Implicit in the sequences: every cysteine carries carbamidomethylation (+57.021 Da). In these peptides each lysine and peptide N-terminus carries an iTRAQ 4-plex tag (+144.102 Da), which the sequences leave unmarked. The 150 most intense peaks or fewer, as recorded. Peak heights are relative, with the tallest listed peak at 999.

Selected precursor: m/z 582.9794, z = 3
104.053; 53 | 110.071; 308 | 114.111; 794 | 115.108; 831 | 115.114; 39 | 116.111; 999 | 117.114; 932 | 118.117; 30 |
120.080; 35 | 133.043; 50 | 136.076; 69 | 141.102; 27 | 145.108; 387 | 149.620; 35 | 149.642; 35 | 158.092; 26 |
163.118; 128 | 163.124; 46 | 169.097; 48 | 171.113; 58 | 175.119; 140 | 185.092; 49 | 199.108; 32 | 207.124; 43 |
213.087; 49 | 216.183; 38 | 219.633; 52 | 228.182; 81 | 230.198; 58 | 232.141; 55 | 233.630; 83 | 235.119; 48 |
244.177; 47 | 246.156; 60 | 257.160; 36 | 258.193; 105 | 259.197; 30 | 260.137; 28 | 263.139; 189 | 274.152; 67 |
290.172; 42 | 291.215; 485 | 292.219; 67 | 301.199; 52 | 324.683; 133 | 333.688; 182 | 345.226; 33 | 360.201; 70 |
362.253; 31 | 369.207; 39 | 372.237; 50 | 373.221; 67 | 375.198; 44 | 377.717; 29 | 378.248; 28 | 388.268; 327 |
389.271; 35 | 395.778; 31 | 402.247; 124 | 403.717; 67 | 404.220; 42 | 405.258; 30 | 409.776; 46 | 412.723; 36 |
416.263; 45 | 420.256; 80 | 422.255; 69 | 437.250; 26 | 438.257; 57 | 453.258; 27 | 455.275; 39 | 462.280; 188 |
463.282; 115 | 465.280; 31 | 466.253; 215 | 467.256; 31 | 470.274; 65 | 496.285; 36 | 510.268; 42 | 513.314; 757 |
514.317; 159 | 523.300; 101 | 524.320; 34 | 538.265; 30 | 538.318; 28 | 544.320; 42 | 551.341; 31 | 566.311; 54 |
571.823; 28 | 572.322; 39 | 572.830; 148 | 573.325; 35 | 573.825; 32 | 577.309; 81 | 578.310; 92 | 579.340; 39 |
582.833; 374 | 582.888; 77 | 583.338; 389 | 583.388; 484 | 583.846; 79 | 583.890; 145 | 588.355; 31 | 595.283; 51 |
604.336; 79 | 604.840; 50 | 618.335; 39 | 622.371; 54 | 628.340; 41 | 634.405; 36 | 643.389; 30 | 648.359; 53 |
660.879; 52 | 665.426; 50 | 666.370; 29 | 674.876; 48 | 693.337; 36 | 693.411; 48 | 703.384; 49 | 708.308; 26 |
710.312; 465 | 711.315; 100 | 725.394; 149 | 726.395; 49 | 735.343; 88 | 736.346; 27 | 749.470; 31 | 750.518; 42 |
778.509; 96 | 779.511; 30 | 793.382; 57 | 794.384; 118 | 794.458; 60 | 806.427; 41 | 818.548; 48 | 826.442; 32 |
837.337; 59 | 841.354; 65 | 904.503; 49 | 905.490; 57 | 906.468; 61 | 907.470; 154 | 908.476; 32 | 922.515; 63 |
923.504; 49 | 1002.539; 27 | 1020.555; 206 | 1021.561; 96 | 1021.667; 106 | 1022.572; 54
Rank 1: SPHLSASPTPDPAVAR (confident)
Chemical formula: C73[13C]3H123N22[15N]O24
Cleavages seen: 14 of 15
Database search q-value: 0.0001
Measured neutral mass: 1745.916 Da
Termini: one end was not made by the enzyme
Order not shown by the fragments: P2-H3
Peak labels: 175.119 -> y1+, 246.156 -> y2+, 345.226 -> y3+, 416.263 -> y4+, 513.314 -> y5+, 257.160 -> y5++, 628.340 -> y6+, 725.394 -> y7+, 826.442 -> y8+, 232.141 -> b1+, 466.253 -> b3+, 233.630 -> b3++, 579.340 -> b4+, 290.172 -> b4++, 666.370 -> b5+, 333.688 -> b5++, 369.207 -> b6++, 412.723 -> b7++, 158.092 -> y1-NH3+, 496.285 -> y5-NH3+, 905.490 -> y9-H2O+, 906.468 -> y9-NH3+, 648.359 -> b5-H2O+, 324.683 -> b5-H2O++, 360.201 -> b6-H2O++, 806.427 -> b7-H2O+, 403.717 -> b7-H2O++, 301.199 -> a2+, 438.257 -> a3+, 551.341 -> a4+, 577.309 -> precursor-NH3+++, 110.071 -> Imm-H, 145.108 -> tag ion, 114.111 -> reporter, 115.108 -> reporter, 115.114 -> reporter, 116.111 -> reporter, 117.114 -> reporter, 118.117 -> reporter 13C, 404.220 -> b7-H2O++ 13C, 467.256 -> b3+ 13C, 514.317 -> y5+ 13C, 726.395 -> y7+ 13C

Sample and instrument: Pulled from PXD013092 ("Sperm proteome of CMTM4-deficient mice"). The origin of the sample is Mus musculus. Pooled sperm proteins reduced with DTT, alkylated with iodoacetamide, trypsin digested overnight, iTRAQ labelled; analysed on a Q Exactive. Experimental condition: material: sperm; itraq mix: Cmtm4 knockout and wild type. Digestion enzyme: trypsin. Acquired on Q Exactive.